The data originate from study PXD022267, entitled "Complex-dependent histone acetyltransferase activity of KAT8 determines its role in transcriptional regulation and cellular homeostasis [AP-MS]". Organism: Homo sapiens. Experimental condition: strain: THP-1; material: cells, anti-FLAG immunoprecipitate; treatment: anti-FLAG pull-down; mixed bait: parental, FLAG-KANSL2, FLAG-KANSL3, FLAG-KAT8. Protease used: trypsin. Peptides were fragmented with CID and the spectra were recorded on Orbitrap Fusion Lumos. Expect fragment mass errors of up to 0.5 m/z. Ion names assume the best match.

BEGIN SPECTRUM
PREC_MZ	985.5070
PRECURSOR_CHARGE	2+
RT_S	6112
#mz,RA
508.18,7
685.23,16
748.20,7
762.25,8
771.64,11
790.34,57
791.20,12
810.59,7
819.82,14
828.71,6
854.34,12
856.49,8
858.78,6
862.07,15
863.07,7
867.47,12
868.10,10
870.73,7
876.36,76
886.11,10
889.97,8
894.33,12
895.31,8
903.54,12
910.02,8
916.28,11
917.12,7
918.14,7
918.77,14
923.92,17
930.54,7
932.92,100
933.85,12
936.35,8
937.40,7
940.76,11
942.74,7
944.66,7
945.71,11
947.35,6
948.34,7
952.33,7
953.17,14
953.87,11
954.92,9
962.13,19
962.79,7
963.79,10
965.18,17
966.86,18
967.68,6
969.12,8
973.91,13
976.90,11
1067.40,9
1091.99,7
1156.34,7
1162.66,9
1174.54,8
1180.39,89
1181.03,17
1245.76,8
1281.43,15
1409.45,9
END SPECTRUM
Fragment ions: 790.34 -> y7; 903.54 -> y8; 748.20 -> b4; 1067.40 -> b7; 1180.39 -> b8; 1281.43 -> b9; 1162.66 -> b8-18; 952.33 -> a6; 791.20 -> y7 M+1
Peptide matches: {"[TMTpro]-DLSQMTSITQNDIIS": "fairly high"}
Modifications: a TMTpro tag on the N-terminus
Chemical formula: C76[13C]7H141N19[15N]2O31S
Monoisotopic mass: 1968.9999 Da
Mass error: -0.2 ppm
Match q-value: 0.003
Stretches of unproven order: D1-Q4, M5-S7, Q10-S15